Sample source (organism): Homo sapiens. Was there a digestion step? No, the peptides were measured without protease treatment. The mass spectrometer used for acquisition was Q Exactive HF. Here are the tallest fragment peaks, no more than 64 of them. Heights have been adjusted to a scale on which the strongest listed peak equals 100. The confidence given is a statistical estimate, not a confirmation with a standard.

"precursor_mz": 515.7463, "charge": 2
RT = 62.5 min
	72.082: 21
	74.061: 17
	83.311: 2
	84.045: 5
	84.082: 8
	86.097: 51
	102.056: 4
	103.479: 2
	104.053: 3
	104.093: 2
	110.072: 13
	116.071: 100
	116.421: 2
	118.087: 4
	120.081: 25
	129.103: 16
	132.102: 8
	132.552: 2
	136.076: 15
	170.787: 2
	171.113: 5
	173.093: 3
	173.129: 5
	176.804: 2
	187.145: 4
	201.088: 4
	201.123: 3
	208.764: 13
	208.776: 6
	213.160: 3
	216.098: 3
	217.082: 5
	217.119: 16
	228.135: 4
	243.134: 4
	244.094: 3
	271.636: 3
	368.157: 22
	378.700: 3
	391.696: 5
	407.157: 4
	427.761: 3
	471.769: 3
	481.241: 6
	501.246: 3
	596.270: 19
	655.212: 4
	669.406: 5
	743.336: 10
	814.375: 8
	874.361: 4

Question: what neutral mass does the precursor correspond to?
The m/z less the proton mass (1.00728), all multiplied by 2, is 1029.478 Da.

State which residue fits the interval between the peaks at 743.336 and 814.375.
Subtraction gives 71.039, which matches the residue mass of alanine (A) (71.037).

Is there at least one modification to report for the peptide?
The answer is no.

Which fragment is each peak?
* 74.061 = a1
* 84.045 = immonium E-H2O
* 86.097 = immonium L/I
* 102.056 = immonium E
* 110.072 = immonium H
* 116.071 = y1
* 120.081 = immonium F
* 173.093 = int AT
* 217.119 = y2
* 368.157 = b3
* 391.696 = y7-H2O(2+)
* 481.241 = b4
* 596.270 = b5
* 743.336 = b6
* 814.375 = b7

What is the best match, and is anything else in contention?
TEHIDFATP
Match probability: 0.99

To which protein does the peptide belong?
Tetratricopeptide repeat protein 17 (TTC17, Q96AE7), residues 931 to 939.

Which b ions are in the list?
b3, b4, b5, b6 and b7.